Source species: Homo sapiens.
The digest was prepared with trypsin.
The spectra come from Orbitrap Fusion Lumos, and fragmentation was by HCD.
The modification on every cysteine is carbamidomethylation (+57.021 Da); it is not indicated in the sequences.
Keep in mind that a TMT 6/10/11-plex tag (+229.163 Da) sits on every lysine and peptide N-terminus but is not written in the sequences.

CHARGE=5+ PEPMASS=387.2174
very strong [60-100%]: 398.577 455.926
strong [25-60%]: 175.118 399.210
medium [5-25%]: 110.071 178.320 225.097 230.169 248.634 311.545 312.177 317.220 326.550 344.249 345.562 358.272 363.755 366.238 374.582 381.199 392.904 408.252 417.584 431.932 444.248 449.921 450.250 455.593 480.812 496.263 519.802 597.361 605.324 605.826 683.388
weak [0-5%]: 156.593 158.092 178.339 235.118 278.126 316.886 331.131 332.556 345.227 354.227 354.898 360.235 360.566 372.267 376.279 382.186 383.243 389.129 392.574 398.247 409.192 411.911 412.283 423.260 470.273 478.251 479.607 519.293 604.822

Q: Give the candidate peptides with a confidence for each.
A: RKPHTN[+0.9840]GDAPSHR
Confidence: 85%

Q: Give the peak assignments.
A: [(175.118, "y_1+"), (312.177, "y_2+"), (156.593, "y_2++"), (399.210, "y_3+"), (496.263, "y_4+"), (248.634, "y_4++"), (372.267, "b_2++"), (326.550, "b_4+++"), (360.235, "b_5+++"), (597.361, "b_6++"), (398.577, "b_6+++"), (417.584, "b_7+++"), (683.388, "b_8++"), (455.926, "b_8+++"), (479.607, "b_9+++"), (158.092, "y_1-NH3+"), (381.199, "y_3-H2O+"), (382.186, "y_3-NH3+"), (478.251, "y_4-H2O+"), (363.755, "b_2-NH3++"), (412.283, "b_3-NH3++"), (480.812, "b_4-NH3++"), (358.272, "a_1+"), (225.097, "internal SH"), (235.118, "internal PH"), (389.129, "internal TN[+0.9840]GD"), (110.071, "immonium H"), (230.169, "cleaved tag"), (360.566, "b_5+++ M+1")]

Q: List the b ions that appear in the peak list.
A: b2, b4, b5, b6, b7, b8 and b9.

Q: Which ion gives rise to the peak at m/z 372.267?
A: The peak at m/z 372.267 belongs to b_2++, i.e. the first 2 residues (RK), charge 2+.